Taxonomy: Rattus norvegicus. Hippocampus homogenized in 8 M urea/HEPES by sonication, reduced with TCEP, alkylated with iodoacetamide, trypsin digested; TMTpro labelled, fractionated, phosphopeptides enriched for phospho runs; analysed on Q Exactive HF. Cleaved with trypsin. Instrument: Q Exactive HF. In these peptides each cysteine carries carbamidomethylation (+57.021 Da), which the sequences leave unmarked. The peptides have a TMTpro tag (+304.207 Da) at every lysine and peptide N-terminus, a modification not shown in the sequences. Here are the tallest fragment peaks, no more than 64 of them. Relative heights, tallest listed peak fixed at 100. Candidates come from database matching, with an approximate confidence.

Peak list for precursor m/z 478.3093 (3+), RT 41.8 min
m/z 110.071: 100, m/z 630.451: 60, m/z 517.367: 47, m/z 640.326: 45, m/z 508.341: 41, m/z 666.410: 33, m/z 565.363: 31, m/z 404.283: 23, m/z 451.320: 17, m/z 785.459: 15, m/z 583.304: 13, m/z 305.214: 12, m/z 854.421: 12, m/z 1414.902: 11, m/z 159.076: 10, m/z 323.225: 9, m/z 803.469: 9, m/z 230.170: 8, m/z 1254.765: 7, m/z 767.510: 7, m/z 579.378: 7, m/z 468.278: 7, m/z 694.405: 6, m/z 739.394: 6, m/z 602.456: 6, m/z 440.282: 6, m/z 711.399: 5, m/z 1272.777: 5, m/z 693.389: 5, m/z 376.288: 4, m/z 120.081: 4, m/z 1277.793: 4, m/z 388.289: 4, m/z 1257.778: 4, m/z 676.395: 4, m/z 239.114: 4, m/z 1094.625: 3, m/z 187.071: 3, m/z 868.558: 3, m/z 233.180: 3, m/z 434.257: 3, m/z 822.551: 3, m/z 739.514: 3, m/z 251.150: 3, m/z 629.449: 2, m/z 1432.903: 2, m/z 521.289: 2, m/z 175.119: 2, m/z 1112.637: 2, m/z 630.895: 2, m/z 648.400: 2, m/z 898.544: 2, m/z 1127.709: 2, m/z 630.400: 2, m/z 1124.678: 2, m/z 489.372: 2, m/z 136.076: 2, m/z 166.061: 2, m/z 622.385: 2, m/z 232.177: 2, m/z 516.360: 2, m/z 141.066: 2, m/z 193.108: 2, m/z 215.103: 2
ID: VLIHSQK
How sure: secure
Formula: C53[13C]14H115N13[15N]4O16
Precursor mass error: +0.1 ppm
Cleavages seen: 6 of 6
What each peak is: y1 +K 451.320 | y2 +Q 579.378 | y3 +S 666.410 | y4 +H 803.469 | b1 +V 404.283 | b2 +L 517.367 | b3 +I 630.451 | b4 +H 767.510 | y3-H2O 648.400 | y4-H2O 785.459 | y5-H2O 898.544 | a1 376.288 | a2 489.372 | a3 602.456 | a4 739.514 | IH internal 251.150 | H immonium 110.071 | intact tag 305.214